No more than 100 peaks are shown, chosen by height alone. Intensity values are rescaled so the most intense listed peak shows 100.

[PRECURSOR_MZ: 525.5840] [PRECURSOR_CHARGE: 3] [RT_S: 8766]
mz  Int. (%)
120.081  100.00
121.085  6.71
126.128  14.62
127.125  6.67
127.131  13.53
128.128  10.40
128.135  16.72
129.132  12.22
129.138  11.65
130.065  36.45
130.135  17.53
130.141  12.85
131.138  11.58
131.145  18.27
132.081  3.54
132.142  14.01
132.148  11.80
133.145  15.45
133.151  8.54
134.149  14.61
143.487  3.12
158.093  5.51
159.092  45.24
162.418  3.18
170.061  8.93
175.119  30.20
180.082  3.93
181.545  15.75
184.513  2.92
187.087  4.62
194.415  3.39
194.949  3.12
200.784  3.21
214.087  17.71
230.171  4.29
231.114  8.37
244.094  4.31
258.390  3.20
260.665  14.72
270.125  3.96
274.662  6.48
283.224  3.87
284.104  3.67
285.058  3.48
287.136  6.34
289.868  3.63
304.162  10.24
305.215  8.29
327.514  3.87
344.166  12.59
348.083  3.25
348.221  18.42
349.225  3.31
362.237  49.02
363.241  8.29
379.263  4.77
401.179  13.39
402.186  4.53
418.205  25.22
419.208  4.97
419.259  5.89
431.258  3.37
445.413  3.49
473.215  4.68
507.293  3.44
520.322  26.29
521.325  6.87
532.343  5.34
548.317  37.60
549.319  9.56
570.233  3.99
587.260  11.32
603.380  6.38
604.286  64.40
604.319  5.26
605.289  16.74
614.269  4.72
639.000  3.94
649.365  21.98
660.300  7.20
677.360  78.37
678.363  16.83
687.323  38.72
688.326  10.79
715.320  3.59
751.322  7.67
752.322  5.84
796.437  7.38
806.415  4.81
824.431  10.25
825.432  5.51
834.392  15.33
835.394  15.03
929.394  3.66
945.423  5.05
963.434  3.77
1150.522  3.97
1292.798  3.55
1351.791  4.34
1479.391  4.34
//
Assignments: 175.12 y1, 304.16 y2, 418.21 y3, 604.29 y4, 751.32 y5, 362.24 b1, 548.32 b2, 677.36 b3, 824.43 b4, 158.09 y1-NH3, 287.14 y2-NH3, 401.18 y3-NH3, 587.26 y4-NH3, 687.32 y5-CH4SO, 834.39 y6-CH4SO, 963.43 y7-CH4SO, 806.42 b4-H2O, 520.32 a2, 649.37 a3, 796.44 a4, 244.09 NE internal, 120.08 F immonium, 159.09 W immonium, 305.22 cleaved tag, 126.13 reporter, 127.13 reporter, 127.13 reporter, 128.13 reporter, 128.14 reporter, 129.13 reporter, 129.14 reporter, 130.14 reporter, 130.14 reporter, 131.14 reporter, 131.15 reporter, 132.14 reporter, 132.15 reporter, 133.15 reporter, 133.15 reporter, 134.15 reporter, 121.09 F immonium isotope, 363.24 b1 isotope, 419.21 y3 isotope, 521.33 a2 isotope, 549.32 b2 isotope, 605.29 y4 isotope, 678.36 b3 isotope, 688.33 y5-CH4SO isotope, 752.32 y5 isotope, 825.43 b4 isotope, 835.39 y6-CH4SO isotope
Shortlist:
* (+304.21)-GWEFM(+15.99)WNER: secure
Modifications: a TMTpro tag on the N-terminus and oxidation on M5; Mass error: -0.4 ppm; Matched intensity: 76%; Backbone bonds with an ion: 8 of 8; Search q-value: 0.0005; Precursor neutral mass: 1573.730 Da; Residues whose order the peaks leave open: none

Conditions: Taxon: Mus musculus. Conditions of this sample: strain: Ts65Dn x B6C3F1 offspring; material: cerebral cortex synaptic fraction; extract: Triton-insoluble synaptic fraction. Digestion was done with trypsin. Instrument used: Orbitrap Fusion.